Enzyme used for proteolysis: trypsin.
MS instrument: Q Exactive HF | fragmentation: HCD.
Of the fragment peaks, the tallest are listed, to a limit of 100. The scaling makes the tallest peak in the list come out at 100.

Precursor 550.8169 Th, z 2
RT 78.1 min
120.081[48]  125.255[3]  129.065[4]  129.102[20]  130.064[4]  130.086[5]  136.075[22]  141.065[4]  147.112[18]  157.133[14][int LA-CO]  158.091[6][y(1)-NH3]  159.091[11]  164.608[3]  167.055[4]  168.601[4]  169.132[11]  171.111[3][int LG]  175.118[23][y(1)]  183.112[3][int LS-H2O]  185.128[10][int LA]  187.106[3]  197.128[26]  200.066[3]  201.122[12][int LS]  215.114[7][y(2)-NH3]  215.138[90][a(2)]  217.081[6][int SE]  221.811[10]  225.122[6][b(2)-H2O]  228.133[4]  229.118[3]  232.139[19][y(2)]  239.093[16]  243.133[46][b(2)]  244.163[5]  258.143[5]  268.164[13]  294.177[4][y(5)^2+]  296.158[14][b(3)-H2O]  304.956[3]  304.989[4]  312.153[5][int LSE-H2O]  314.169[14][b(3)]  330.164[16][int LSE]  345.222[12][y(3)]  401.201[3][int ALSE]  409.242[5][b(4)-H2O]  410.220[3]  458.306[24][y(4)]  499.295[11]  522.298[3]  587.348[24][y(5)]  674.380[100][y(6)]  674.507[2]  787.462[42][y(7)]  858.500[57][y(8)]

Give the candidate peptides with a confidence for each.
ELALSELLGR
Confidence: confident